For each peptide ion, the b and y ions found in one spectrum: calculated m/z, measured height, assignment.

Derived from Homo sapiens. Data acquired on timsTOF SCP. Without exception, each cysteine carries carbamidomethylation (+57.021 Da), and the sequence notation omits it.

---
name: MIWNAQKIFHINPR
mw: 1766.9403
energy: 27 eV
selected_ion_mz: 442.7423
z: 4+
productMz: [245.132, 272.172, 318.682, 386.215, 392.217, 499.299, 512.806, 545.254, 576.835, 612.354, 616.291, 635.332, 636.358, 669.375, 762.415, 783.426, 896.510]
int: [41, 23, 66, 100, 46, 70, 76, 35, 73, 93, 67, 50, 80, 61, 24, 89, 28]
annotation: ["b2", "y2", "y5++", "y3", "y6++", "y4", "y8++", "b4", "y9++", "y10++", "b5", "b10++", "y5", "y11++", "y12++", "y6", "y7"]

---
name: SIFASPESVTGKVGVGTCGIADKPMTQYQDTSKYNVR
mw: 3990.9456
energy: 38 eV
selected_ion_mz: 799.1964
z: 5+
productMz: [201.123, 274.187, 340.198, 348.192, 383.714, 388.230, 419.229, 434.238, 551.294, 637.312, 652.348, 679.389, 701.341, 751.865, 766.421, 809.428, 819.388, 865.912, 867.468, 918.457, 982.495, 987.473, 1022.991, 1079.533, 1110.554, 1316.628]
int: [36, 41, 32, 23, 31, 28, 88, 29, 87, 24, 24, 13, 37, 41, 22, 12, 36, 100, 45, 18, 20, 36, 67, 17, 32, 11]
annotation: ["b2", "y2", "y5++", "b3", "y6++", "y3", "b4", "y7++", "y4", "y10++", "b13++", "y5", "y11++", "y12++", "y6", "b17++", "b8", "y14++", "y7", "b9", "y8", "y16++", "y17++", "y18++", "y9", "y23++"]

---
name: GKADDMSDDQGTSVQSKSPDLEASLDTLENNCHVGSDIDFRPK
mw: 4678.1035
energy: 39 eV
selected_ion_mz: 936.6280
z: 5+
productMz: [372.188, 487.215, 547.335, 567.301, 611.238, 654.754, 662.362, 705.287, 768.318, 775.446, 820.314, 829.889, 894.410, 919.397, 1001.476, 1034.526, 1058.990, 1063.400, 1081.979, 1115.531]
int: [21, 60, 46, 74, 68, 100, 9, 48, 44, 35, 38, 80, 48, 67, 52, 46, 61, 41, 64, 27]
annotation: ["b4", "b5", "y4", "y10++", "b12++", "b13++", "y5", "b7", "b15++", "y6", "b8", "y14++", "y15++", "b18++", "y17++", "y9", "y18++", "b10", "b21++", "y19++"]

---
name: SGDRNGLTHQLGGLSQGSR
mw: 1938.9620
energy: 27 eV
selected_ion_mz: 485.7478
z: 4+
productMz: [262.151, 319.172, 447.231, 469.726, 533.755, 534.263, 587.253, 590.297, 618.808, 647.318, 700.337, 703.860, 704.369, 801.385, 938.444, 1066.502]
int: [38, 68, 66, 58, 100, 69, 40, 43, 78, 43, 32, 55, 22, 28, 6, 25]
annotation: ["y2", "y3", "y4", "b9++", "b10++", "y5", "b6", "b11++", "b12++", "b13++", "b7", "b14++", "y7", "b8", "b9", "b10"]

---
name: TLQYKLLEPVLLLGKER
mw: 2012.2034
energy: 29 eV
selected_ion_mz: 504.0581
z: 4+
productMz: [245.143, 301.685, 304.162, 343.198, 358.227, 432.257, 489.278, 506.261, 512.829, 543.813, 602.362, 633.893, 715.446, 754.482, 828.530, 927.599, 1024.651]
int: [82, 70, 70, 68, 54, 48, 81, 9, 62, 54, 100, 54, 76, 74, 48, 82, 24]
annotation: ["y4++", "y5++", "y2", "b3", "y6++", "y3", "y4", "b4", "y9++", "b9++", "y5", "y11++", "y6", "y13++", "y7", "y8", "y9"]